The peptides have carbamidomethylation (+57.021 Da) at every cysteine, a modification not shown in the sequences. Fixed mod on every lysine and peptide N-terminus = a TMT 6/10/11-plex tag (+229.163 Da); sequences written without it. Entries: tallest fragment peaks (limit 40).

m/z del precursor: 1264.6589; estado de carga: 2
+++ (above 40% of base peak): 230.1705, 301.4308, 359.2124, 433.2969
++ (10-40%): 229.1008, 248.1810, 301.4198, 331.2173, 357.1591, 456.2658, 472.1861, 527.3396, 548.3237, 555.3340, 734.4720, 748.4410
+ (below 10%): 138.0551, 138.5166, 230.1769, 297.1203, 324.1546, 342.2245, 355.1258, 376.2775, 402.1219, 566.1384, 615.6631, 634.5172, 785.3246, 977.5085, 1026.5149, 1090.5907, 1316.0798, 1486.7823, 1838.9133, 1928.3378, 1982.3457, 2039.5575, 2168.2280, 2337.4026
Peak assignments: 376.28: y1 +K, 433.30: y2 +G, 548.32: y3 +D, 748.44: y5 +TV, 977.51: y7 +ND, 1090.59: y8 +L, 359.21: b1 +E, 456.27: b2 +P, 555.33: b3 +V, 1026.51: b7, 331.22: a1, 527.34: a3, 229.10: PM internal, 357.16: PMQ internal, 472.19: PMQD internal, 230.17: cleaved tag
Likeliest peptide: EPVPMQDQGQVLNDTVDGK
P(correct): 99%
Modifications: only the fixed ones; Molecular formula: C102[13C]8H180N26[15N]2O37S; Monoisotopic mass: 2527.2994 Da; Precursor mass error: +1.5 ppm; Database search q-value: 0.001; From protein: Ras GTPase-activating protein 1 (Rasa1, E9PYG6); Neutral mass: 2527.303 Da; Order not fixed by the main ion series: P4-D7, Q8-V11, N13-D14, T15-V16

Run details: Sample species: Mus musculus. Conditions of this sample: run type: fraction series; material: hippocampus; time: 12 months of age; extract: RIPA-insoluble fraction (8 M urea, 2% SDS); tmt mix: wild type and N40K transgenic; fraction: 25. Protease for the digest: trypsin. Peptides were fragmented with HCD and the spectra were recorded on Q Exactive HF.